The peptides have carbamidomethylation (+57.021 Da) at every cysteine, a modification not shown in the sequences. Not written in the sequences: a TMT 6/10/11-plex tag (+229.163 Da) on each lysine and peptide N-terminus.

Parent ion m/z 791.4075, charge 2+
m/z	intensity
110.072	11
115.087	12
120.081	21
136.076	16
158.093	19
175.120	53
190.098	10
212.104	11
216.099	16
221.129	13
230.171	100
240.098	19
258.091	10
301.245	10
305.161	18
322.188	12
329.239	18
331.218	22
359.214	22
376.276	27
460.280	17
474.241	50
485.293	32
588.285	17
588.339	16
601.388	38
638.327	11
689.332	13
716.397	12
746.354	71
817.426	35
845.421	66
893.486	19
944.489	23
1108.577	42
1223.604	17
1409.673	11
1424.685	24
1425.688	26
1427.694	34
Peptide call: EN[Deamidated]NTGVVSQTFR [0.99]
Molecular formula: C64[13C]4H109N18[15N]O24
Precursor mass error: +0.4 ppm
Explained intensity: 64%
Protein match: Ectonucleoside triphosphate diphosphohydrolase 3 (Entpd3, Q8BFW6)
Residues: 80-91
Organism: Mus musculus
Peak labels:
cleaved tag 230.171
b5 746.354
b6 845.421
y1 175.120
b2 474.241
y10 1108.577
a6 817.426
b7 944.489
b1 359.214
a1 331.218
F immonium 120.081
y8 893.486
y1-17 158.093
y2-17 305.161
b3 588.285
y11 1223.604
int(NT) 216.099
b4 689.332
y2 322.188
y5 638.327

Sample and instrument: Species of origin: Mus musculus.